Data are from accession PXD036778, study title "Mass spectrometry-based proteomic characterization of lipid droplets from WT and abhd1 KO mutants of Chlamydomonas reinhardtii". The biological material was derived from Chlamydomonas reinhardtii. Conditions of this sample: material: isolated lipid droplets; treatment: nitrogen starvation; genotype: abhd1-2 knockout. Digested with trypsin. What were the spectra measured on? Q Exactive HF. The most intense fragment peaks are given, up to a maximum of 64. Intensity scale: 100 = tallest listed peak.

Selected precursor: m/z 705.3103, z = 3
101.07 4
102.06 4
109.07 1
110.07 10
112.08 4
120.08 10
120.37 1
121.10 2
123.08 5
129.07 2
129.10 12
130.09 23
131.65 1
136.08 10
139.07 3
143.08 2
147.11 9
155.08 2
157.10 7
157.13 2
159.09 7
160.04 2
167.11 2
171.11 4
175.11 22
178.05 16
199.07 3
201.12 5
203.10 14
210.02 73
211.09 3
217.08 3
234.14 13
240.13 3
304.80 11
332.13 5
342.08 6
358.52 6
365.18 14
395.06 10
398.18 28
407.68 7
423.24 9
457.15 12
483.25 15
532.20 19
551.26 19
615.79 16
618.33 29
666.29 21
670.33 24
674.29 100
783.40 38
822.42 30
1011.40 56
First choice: TTPYHFEVQSEEDWMSK
Confidence: 90%
Backbone bonds with an ion: 7 of 16
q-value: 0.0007
Source protein: Uncharacterized protein (CHLRE_09g398700v5, A0A2K3DCZ6)
Position in protein: 250-266
Order taken from the database: P3-Q9, S10-E12
Explained peaks: y1 = 147.11 | y2 = 234.14 | y3 = 365.18 | y4 = 551.26 | y5 = 666.29 | y8 = 1011.40 | b2 = 203.10 | y1-18 = 129.10 | y1-17 = 130.09 | a2 = 175.11 | int PYH = 398.18 | int PYHFE = 674.29 | immonium Q = 101.07 | immonium E = 102.06 | immonium H = 110.07 | immonium F = 120.08 | immonium Y = 136.08 | immonium W = 159.09